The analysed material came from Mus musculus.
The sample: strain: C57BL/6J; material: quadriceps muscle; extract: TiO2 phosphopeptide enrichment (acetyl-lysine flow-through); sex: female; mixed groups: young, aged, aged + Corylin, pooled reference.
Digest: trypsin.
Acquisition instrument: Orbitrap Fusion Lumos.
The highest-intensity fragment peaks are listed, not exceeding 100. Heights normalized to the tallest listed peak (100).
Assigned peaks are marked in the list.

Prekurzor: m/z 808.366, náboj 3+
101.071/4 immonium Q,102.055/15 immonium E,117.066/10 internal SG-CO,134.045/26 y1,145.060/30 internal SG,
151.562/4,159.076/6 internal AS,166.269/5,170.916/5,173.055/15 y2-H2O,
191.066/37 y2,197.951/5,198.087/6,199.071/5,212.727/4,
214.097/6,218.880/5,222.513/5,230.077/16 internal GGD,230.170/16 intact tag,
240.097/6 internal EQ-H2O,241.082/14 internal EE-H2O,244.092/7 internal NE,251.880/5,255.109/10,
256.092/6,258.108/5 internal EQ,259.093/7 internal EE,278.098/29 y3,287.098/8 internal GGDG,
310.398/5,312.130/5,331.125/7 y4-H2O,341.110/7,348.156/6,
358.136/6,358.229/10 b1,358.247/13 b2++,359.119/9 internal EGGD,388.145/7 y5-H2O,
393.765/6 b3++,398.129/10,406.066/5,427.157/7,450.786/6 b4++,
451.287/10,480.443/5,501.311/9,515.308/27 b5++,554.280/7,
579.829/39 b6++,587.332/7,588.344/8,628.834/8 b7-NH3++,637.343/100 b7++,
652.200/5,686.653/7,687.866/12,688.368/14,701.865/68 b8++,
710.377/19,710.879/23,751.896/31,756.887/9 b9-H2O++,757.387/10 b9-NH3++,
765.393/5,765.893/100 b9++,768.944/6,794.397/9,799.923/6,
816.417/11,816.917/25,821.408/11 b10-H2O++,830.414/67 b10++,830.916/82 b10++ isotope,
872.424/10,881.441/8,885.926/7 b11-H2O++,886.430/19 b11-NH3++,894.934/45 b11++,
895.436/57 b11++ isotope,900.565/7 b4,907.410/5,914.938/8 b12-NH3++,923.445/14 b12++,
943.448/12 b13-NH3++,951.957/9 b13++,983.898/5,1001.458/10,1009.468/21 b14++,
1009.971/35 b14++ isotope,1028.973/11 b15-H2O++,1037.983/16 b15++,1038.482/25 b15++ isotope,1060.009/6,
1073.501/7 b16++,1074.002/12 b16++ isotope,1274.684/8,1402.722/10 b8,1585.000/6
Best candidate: [TMT6plex]-QK[TMT6plex]ANEEDEQEEGGDGASGD, probability 0.99
Formula: C90[13C]8H153N25[15N]2O44
Calculated mass: 2422.0774 Da
Intensity explained: 74%
Bonds covered: 18 of 18
Protein: 28 kDa heat- and acid-stable phosphoprotein (Pdap1, Q3UHX2)
Organism: Mus musculus
Neutral mass: 2422.076 Da
Order not fixed by the main ion series: none